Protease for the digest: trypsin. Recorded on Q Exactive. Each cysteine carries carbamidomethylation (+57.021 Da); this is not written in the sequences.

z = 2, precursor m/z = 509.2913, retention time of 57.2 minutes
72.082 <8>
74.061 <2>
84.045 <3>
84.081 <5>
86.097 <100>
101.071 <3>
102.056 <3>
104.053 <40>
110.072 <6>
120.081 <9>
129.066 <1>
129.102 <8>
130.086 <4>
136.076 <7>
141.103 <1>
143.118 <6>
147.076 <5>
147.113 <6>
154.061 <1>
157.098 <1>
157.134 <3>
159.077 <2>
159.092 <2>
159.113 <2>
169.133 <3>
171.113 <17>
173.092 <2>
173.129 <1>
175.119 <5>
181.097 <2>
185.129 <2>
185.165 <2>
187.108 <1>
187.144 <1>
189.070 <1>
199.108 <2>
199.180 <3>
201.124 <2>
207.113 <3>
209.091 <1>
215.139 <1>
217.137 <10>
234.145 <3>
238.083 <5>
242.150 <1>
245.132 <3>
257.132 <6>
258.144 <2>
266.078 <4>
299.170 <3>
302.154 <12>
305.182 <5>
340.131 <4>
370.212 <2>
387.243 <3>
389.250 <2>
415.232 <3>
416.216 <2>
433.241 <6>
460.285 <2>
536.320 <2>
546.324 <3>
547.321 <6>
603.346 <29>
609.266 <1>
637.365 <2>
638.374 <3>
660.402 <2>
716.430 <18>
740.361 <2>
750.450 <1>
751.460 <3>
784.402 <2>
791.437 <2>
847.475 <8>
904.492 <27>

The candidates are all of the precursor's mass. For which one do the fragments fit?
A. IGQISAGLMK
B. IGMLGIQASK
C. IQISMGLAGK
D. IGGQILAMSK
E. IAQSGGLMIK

Answer: B

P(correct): 99%
Fragment matches:
- immonium L/I, 86.097
- immonium M, 104.053
- y6, 603.346
- y9, 904.492
- y7, 716.430
- b2, 171.113
- b3, 302.154
- int(ML-CO), 217.137
- y1-H2O, 129.102
- y8, 847.475
- y1, 147.113
- y4, 433.241
- a2, 143.118
- y3, 305.182
- immonium K-NH3, 84.081
- y1-NH3, 130.086
- y5, 546.324
- int(GIQ), 299.170
- immonium Q, 101.071
- y2, 234.145
- int(ML), 245.132
- immonium Q-NH3, 84.045
- y4-H2O, 415.232
- int(AS), 159.077
- y4-NH3, 416.216
- int(IQ), 242.150
- int(GM), 189.070